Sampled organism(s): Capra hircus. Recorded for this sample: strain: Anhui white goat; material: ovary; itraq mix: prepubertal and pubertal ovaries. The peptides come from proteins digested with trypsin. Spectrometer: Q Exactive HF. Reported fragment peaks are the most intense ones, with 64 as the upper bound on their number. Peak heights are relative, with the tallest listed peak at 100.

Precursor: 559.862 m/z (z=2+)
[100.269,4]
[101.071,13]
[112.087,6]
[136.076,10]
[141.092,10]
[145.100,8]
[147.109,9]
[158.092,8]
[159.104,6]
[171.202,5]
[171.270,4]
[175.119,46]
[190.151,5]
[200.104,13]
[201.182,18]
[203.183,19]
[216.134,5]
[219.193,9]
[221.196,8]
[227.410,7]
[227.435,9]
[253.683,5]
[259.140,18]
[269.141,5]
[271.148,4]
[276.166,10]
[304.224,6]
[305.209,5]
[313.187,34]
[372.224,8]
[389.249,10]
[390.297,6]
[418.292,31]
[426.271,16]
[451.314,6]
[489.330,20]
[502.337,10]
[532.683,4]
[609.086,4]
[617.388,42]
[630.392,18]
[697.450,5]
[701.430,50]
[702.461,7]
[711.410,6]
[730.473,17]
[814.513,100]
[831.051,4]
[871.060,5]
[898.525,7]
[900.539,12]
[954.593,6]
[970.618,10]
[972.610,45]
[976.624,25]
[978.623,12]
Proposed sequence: [iTRAQ8plex]-LAQLITR 50%; [iTRAQ8plex]-LAQIITR 50%
Mass alone cannot separate the I and L versions.
Peak annotations (best match):
701.430 → y6
175.119 → y1
617.388 → b3
313.187 → internal AQL
418.292 → b1
489.330 → b2
630.392 → y5
259.140 → y2-NH3
730.473 → b4
426.271 → internal AQLI
101.071 → Imm-Q
276.166 → y2
389.249 → y3
502.337 → y4
372.224 → y3-NH3
158.092 → y1-NH3
112.087 → Imm-R-NH3
390.297 → a1
305.209 → intact tag